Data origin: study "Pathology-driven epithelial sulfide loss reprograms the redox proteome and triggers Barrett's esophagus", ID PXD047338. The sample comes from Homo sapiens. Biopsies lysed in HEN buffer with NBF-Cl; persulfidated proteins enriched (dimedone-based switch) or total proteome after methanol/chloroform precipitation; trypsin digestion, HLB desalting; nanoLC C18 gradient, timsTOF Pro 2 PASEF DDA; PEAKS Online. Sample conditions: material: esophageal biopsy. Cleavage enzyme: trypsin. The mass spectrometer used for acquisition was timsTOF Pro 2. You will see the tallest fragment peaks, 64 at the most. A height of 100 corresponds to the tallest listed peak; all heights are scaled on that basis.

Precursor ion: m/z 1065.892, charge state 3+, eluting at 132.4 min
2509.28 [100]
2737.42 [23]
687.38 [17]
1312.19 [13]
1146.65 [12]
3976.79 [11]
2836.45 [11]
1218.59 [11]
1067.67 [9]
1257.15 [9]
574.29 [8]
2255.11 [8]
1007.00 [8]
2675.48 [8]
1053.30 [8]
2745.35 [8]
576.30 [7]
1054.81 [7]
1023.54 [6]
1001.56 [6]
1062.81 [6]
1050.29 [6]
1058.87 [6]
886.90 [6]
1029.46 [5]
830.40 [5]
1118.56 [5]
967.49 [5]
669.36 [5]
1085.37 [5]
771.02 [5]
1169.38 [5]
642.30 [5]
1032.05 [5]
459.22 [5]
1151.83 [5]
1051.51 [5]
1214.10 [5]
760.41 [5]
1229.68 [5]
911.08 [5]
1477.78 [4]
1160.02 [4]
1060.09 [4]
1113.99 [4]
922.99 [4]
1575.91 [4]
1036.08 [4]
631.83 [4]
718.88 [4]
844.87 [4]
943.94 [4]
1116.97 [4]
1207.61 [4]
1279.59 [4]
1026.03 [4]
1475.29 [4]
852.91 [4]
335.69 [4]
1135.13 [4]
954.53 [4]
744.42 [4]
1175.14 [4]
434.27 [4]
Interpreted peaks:
2509.28	y24+
2737.42	y26+
687.38	b6+
2836.45	y27+
574.29	b5+
2255.11	b22-NH3+
2745.35	b26-NH3+
669.36	b6-H2O+
718.88	y13++
1475.29	y28++
434.27	y4+
Best match: M[+15.9949]VLVDLPGVINTVTSGM[+15.9949]APDTKETIFSISK (weak, 60%)
Precursor neutral mass: 3194.654 Da